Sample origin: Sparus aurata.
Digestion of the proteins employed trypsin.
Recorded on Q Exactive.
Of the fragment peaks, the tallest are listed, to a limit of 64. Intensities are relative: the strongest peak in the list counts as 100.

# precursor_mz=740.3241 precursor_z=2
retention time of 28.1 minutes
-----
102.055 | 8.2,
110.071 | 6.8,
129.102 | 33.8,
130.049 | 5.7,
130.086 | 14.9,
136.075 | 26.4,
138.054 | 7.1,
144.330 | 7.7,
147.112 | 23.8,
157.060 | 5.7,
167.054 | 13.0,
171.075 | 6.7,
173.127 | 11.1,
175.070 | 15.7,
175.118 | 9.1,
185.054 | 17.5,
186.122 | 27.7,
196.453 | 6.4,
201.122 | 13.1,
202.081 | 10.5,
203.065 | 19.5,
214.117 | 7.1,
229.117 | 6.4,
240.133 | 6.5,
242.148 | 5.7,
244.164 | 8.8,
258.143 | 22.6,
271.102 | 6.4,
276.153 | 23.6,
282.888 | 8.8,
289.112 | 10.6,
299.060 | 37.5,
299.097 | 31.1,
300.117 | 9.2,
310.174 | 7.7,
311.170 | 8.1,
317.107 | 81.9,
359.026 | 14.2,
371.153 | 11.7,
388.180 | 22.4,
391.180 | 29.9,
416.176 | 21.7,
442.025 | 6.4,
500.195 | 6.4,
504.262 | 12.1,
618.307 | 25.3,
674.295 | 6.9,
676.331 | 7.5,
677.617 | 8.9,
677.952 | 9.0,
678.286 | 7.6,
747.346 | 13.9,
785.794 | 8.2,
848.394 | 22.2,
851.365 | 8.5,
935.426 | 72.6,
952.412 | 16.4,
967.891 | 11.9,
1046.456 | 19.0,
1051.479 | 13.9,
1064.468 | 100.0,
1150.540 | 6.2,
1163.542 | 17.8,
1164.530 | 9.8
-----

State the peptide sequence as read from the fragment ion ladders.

Precursor: m/z 740.3241; charge: 2+; neutral mass: 1478.634 Da.

Series: y; read from: C-terminus; start: water plus a proton (19.018):
y1 147.112: +128.094 = K
y2 276.153: +129.041 = E
y3 391.180: +115.027 = D
y4 504.262: +113.082 = L/I
y5 618.307: +114.045 = N
y6 747.346: +129.039 = E
y7 848.394: +101.048 = T
y8 935.426: +87.032 = S
y9 1064.468: +129.042 = E
y10 1163.542: +99.074 = V
What remains between the final y ion and the whole peptide (MH+)? 316.10 = unidentified residues

b ions: N-terminus first, starting mass one proton (1.007):
b2 203.065: +202.058 = possibly A + M, or D + S
b3 317.107: +114.042 = N
b4 416.176: +99.069 = V

So far the sequence reads <gap 202.058>NVESTENLDEK, with masses in place of the unread parts. Read L as L or I.

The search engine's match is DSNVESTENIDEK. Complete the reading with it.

202.058 = DS (calculated 202.059)
Whole peptide: calculated 1478.637 Da, measured 1478.634.

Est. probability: 99%
Annotation: {"y9": 1064.47, "b3": 317.11, "y8": 935.43, "y1-H2O": 129.10, "b3-H2O": 299.10, "y3": 391.18, "int(NV-CO)": 186.12, "y5": 618.31, "y1": 147.11, "y2": 276.15, "y2-H2O": 258.14, "a4": 388.18, "y7": 848.39, "b4": 416.18, "b2": 203.07, "y9-H2O": 1046.46, "y10": 1163.54, "b2-H2O": 185.05, "a2": 175.07, "y1-NH3": 130.09, "y6": 747.35, "int(VE-CO)": 201.12, "y4": 504.26, "a3": 289.11, "int(SN)": 202.08, "immonium E": 102.06, "int(NV)": 214.12, "y12-NH3^2": 674.30, "int(VE)": 229.12}
Probably co-isolated: IAGSVVTTTSGDNEK [z=2] - b3 242.15, y8 851.37, y9 952.41, y10 1051.48